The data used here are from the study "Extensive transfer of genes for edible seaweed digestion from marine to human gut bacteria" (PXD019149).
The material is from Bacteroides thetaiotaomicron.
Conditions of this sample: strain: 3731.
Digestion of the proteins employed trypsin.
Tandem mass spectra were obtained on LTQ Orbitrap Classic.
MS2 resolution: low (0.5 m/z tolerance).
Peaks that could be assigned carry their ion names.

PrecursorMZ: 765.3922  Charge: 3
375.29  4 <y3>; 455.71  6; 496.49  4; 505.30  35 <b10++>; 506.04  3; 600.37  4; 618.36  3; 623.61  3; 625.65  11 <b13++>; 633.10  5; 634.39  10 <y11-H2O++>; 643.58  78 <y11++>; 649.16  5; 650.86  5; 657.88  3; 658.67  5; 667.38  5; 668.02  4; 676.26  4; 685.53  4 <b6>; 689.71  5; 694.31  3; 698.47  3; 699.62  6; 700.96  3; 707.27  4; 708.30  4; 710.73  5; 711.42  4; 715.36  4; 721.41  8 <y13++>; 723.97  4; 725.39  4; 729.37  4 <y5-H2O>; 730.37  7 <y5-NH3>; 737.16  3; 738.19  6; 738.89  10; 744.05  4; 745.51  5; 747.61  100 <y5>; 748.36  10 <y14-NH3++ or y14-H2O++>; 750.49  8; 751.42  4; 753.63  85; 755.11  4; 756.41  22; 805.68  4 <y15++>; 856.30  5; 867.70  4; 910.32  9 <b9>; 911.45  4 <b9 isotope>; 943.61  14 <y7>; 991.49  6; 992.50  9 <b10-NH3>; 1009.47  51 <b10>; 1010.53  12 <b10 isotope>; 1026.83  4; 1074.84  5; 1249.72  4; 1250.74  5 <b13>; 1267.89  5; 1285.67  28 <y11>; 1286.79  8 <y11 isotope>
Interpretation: QQNVNTPAGVPGSTPVWWDIK (prob. 99%)
Molecular formula: C104H156N28O31
Calculated monoisotopic mass: 2293.1491 Da
Backbone bonds with an ion: 8 of 20
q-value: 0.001
Residues the ladder does not order: Q1-T6, P7-A8, P11-S13, P15-V16, D19-K21